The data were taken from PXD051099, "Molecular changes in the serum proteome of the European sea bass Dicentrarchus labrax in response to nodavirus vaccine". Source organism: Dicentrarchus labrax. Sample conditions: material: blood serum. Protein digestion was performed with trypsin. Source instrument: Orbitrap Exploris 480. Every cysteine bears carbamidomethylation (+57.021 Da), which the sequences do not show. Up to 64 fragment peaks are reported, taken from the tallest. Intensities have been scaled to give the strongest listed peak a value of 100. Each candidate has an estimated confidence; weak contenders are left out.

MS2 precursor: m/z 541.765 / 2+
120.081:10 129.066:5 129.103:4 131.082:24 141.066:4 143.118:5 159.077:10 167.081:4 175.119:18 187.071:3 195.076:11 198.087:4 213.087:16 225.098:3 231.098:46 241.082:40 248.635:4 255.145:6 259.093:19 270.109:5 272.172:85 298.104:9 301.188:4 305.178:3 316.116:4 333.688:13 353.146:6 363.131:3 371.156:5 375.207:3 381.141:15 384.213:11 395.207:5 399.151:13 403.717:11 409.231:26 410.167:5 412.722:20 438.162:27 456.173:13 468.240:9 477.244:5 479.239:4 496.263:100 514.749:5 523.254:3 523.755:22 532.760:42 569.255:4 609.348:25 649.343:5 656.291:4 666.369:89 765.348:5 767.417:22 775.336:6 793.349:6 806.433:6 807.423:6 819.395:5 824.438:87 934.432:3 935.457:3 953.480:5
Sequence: EEGTGISHPR
Match probability: 0.99
Runners-up: none found
Modified residues: none
Share of listed intensity explained: 81%
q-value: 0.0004
From protein: Alpha-2-macroglobulin (LOC127362163, A0A8P4KEH9)
Protein's organism: Dicentrarchus labrax
Neutral mass: 1081.515 Da
Termini: one end was not made by the enzyme
Stretches of unproven order: none
Peaks accounted for: 131.082: internal GT-CO; 141.066: internal GT-H2O; 159.077: internal GT; 175.119: y1; 187.071: internal EG; 225.098: internal SH; 231.098: a2; 241.082: b2-H2O; 255.145: y2-NH3; 259.093: b2; 272.172: y2; 298.104: b3-H2O; 305.178: y5++; 316.116: b3; 333.688: y6++; 375.207: y7-H2O++; 384.213: y7++; 395.207: internal GISH; 399.151: b4-H2O; 403.717: y8-H2O++; 409.231: y3; 412.722: y8++; 456.173: b5-H2O; 468.240: y9-H2O++; 477.244: y9++; 479.239: y4-NH3; 496.263: y4; 532.760: precursor-H2O++; 569.255: b6-H2O; 609.348: y5; 649.343: y6-NH3; 656.291: b7-H2O; 666.369: y6; 767.417: y7; 793.349: b8-H2O; 806.433: y8-H2O; 824.438: y8; 953.480: y9